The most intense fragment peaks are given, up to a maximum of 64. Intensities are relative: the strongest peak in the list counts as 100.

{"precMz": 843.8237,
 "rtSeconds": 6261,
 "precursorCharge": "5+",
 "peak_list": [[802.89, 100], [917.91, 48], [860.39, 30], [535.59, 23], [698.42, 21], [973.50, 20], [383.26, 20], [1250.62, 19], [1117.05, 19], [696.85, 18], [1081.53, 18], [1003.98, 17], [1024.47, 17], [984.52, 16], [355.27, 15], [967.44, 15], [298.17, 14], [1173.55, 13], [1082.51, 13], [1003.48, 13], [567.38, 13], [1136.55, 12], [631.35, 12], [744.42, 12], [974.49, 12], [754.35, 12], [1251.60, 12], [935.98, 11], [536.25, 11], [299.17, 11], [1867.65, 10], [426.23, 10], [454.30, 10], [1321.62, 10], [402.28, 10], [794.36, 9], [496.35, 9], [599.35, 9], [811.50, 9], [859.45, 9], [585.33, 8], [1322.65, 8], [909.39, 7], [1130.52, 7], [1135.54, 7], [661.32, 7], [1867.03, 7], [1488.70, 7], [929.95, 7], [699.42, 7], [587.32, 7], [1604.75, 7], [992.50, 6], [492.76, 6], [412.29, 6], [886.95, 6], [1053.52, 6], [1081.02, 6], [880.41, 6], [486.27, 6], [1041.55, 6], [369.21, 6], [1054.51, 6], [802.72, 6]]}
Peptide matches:
- VLGILAMIDEGETDWKVIAINVDDPDAANYNDINDVKR, 99%
Modified residues: none
Elemental formula: C184H292N48O63S
Monoisotopic mass: 4214.0842 Da
Share of listed intensity explained: 61%
Bond coverage: 22 of 37
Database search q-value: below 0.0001
From protein: Inorganic pyrophosphatase (PPA1, Q15181)
Measured neutral mass: 4214.082 Da
Order not shown by the fragments: V1-I4, D9-V17, I18-A19, N34-D35, V36-R38
Peak labels:
y3: 402.28
y5: 631.35
y6: 744.42
y7: 859.45
y8: 973.50
y9: 1136.55
y10: 1250.62
y11: 1321.62
y11²⁺: 661.32
y12²⁺: 696.85
y13²⁺: 754.35
y14: 1604.75
y14²⁺: 802.89
y14³⁺: 535.59
y15²⁺: 860.39
y16²⁺: 917.91
y17²⁺: 967.44
y18²⁺: 1024.47
y19²⁺: 1081.02
y30³⁺: 1135.54
b4: 383.26
b5: 496.35
b6: 567.38
b7: 698.42
b8: 811.50
b17²⁺: 935.98
y14-NH3²⁺: 794.36
y16-NH3²⁺: 909.39
internal-AIN: 299.17
internal-KVIA: 412.29

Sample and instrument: The material is from Homo sapiens. Experimental condition: strain: HEK293; material: cell lysate; extract: GFP-Trap affinity pull-down. Proteins were subjected to digestion with trypsin. Instrument: Q Exactive HF-X, HCD.